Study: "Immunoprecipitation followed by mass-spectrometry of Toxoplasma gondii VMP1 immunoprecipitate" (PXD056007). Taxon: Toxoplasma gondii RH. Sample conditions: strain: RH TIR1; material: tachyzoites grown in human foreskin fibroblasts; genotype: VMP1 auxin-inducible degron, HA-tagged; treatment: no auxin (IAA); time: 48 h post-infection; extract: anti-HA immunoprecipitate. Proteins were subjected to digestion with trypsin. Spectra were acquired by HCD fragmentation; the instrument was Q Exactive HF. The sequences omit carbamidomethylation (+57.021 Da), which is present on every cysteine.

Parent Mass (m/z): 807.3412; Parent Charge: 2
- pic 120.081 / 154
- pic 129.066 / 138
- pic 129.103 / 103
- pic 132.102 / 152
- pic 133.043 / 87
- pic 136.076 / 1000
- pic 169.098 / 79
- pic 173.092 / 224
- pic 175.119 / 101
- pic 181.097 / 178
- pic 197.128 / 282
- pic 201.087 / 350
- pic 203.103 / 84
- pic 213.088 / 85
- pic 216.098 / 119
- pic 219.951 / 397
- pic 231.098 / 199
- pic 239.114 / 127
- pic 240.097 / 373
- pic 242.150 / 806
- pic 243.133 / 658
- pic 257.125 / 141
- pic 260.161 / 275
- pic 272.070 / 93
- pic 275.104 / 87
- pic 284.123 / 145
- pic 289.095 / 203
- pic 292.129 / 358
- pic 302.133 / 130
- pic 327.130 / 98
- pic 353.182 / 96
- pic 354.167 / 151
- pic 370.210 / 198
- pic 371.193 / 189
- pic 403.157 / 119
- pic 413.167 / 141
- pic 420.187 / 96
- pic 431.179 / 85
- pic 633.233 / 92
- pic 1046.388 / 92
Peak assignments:
y1 132.102
C(cam) immonium 133.043
Y immonium 136.076
a2 173.092
b2 201.087
ET-CO internal 203.103
ET-H2O internal 213.088
NT internal 216.098
ET internal 231.098
y2-H2O 242.150
y2-NH3 243.133
QQ internal 257.125
y2 260.161
b3-H2O 284.123
CQ internal 289.095
YQ internal 292.129
b3 302.133
y3-H2O 370.210
y3-NH3 371.193
b4-H2O 413.167
YQQ internal 420.187
b4 431.179
Proposed peptide: AETECQNTEYQQL, very likely
PTMs: only the fixed ones | Monoisotopic mass: 1612.6675 Da | Bonds covered: 5 of 12 | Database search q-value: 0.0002 | Protein: Keratin, type I cytoskeletal 10 (KRT10, P13645) | Position in protein: 423-435 | Precursor neutral mass: 1612.668 Da | Termini: one end was not made by the enzyme | Order not shown by the fragments: A1-E2, C5-Q11